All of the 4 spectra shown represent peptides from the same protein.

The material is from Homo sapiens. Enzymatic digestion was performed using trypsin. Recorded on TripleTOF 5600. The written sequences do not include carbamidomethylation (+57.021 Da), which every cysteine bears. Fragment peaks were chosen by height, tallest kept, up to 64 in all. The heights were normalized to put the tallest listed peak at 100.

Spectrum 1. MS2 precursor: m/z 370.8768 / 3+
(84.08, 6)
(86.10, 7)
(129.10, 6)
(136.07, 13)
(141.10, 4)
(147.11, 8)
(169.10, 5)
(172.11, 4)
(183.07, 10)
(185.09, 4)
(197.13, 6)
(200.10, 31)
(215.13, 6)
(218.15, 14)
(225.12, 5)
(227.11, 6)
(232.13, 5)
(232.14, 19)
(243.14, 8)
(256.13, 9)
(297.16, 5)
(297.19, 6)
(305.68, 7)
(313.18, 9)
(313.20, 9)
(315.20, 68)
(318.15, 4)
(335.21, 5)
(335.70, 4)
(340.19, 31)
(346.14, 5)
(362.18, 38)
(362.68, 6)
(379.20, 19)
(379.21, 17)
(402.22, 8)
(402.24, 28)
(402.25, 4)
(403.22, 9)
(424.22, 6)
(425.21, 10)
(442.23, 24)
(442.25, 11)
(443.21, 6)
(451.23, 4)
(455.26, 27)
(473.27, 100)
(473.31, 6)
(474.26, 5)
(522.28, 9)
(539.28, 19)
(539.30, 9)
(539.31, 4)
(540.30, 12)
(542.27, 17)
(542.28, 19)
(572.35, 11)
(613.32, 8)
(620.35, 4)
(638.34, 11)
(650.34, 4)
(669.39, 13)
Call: AQLEPVASPAK
Certainty: 99%
Identified fragments: y5 (473.27), y3 (315.20), b2 (200.10), y4 (402.24), y5-H2O (455.26), b4 (442.23), b5 (539.28), y2 (218.15), y7 (669.39), b6 (638.34), y6 (572.35), b2-NH3 (183.07), b4-NH3 (425.21), internal ASP (256.13), b3 (313.18), y1 (147.11), immonium L/I (86.10), immonium K-NH3 (84.08), internal PV (197.13), b4-H2O (424.22), internal PA (169.10), internal PA-CO (141.10), a2 (172.11), internal SP (185.09), b6-H2O (620.35)

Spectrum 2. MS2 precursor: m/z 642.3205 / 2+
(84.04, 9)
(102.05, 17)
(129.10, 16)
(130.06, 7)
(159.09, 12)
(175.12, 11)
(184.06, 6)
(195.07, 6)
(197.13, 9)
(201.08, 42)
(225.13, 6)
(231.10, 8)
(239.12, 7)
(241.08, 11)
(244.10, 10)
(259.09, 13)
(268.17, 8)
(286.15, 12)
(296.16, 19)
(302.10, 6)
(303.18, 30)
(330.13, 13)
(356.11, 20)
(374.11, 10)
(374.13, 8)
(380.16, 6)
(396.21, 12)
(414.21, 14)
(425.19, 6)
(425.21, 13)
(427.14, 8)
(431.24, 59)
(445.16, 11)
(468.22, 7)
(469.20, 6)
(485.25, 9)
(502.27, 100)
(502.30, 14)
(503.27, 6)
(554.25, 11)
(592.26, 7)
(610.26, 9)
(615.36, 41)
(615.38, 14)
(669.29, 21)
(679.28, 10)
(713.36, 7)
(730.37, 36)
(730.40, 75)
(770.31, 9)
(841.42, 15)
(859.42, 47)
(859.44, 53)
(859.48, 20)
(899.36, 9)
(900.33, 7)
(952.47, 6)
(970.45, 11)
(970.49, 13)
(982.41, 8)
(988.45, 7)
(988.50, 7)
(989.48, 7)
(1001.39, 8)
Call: [Gln->pyro-Glu]-QLAEEDLAQQR
Certainty: 99%
Identified fragments: y4 (502.27), y3 (431.24), y7 (859.42), internal AE (201.08), y5 (615.36), y6 (730.37), y2 (303.18), b3 (296.16), y7-H2O (841.42), y3-NH3 (414.21), internal AEE (330.13), internal EE (259.09), y2-NH3 (286.15), y1 (175.12), y8-H2O (970.45), b5 (554.25), a2 (197.13), y4-NH3 (485.25), a3 (268.17), internal EE-CO (231.10), y8 (988.45), y6-NH3 (713.36)

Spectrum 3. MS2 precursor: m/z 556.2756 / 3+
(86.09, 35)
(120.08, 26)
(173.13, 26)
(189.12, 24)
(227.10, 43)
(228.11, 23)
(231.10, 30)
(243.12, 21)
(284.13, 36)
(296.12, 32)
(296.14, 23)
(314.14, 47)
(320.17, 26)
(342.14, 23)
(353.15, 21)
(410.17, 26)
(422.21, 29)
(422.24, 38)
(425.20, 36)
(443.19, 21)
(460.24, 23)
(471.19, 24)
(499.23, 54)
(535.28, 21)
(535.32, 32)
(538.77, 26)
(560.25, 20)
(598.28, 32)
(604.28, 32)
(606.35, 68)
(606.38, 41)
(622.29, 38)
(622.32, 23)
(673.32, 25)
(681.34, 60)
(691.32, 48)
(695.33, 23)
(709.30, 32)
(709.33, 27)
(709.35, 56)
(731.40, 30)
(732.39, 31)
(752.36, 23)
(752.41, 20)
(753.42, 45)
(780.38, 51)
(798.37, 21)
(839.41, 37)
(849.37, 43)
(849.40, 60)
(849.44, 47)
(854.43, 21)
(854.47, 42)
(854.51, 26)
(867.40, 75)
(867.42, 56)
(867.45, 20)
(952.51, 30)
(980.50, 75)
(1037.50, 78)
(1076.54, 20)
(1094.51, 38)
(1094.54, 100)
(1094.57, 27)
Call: RYASGSSASLGGPESAVA
Certainty: 99%
Identified fragments: b12 (1094.54), b11 (1037.50), b10 (980.50), b9 (867.40), a7 (681.34), b8 (780.38), b7-H2O (691.32), internal PES (314.14), b9-H2O (849.37), b6 (622.29), b9-H2O^2+ (425.20), immonium L/I (86.09), b6-H2O (604.28), b7 (709.33), b2 (320.17), b12-H2O^2+ (538.77), y2 (189.12), b15-H2O^2+ (695.33)

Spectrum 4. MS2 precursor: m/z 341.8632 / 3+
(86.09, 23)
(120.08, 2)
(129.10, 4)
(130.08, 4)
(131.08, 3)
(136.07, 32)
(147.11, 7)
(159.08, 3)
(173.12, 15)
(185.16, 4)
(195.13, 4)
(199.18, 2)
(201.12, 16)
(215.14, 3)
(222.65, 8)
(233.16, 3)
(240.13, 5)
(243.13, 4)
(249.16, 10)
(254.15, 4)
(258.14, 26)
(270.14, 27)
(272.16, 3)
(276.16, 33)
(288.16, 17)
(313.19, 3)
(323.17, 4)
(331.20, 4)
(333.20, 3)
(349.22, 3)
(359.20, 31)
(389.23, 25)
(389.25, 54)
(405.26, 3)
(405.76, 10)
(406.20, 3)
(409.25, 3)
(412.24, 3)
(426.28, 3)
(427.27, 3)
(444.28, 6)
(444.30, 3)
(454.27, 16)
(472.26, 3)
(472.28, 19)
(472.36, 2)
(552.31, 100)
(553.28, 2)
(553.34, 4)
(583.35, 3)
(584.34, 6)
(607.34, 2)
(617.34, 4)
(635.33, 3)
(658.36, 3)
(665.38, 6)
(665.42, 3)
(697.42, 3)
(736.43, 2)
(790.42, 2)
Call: SLSAIYLEK
Certainty: 99%
Identified fragments: y4 (552.31), y3 (389.25), y2 (276.16), b4 (359.20), b3-H2O (270.14), y2-H2O (258.14), immonium L/I (86.09), b5 (472.28), b3 (288.16), b2 (201.12), b5-H2O (454.27), y1 (147.11), y5 (665.38), y3^2+ (195.13), b6-H2O (617.34), a4 (331.20), internal LSA (272.16), y7^2+ (412.24), b6 (635.33), y5^2+ (333.20), internal YLE (406.20), y6 (736.43)

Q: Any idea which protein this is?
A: Plectin (PLEC, Q15149).